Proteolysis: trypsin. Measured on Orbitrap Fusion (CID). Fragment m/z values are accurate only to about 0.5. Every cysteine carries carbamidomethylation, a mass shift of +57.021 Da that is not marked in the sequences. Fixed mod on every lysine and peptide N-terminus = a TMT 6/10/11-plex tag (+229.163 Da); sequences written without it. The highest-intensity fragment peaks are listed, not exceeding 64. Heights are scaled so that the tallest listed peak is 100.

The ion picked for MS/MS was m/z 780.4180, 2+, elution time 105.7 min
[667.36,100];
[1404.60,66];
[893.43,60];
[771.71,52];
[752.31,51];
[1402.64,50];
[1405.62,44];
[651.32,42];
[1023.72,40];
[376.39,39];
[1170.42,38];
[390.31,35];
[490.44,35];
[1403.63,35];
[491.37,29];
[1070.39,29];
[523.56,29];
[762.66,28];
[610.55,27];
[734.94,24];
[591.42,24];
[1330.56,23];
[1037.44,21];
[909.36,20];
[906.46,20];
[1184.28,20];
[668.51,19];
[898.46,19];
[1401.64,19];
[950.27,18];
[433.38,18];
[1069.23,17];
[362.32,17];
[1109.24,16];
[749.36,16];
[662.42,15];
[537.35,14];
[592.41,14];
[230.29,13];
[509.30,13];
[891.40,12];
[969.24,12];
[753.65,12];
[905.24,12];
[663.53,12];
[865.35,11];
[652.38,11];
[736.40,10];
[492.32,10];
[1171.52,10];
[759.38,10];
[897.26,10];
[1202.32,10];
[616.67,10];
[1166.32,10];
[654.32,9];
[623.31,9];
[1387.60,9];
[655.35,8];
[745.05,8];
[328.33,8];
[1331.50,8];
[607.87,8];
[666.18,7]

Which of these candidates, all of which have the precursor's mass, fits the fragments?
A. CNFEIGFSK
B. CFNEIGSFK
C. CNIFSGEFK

CFNEIGSFK, candidate B.

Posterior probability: 0.99
Identified fragments:
a1+	362.32
y1+	376.39
b1+	390.31
a2+	509.30
y2+	523.56
b2+	537.35
y3+	610.55
a3+	623.31
b3+	651.32
b3+ isotope	652.38
y4+	667.36
y4+ isotope	668.51
precursor-H2O++	771.71
b5+	893.43
y6+	909.36
y7+	1023.72
b7+	1037.44
y8+	1170.42
y8+ isotope	1171.52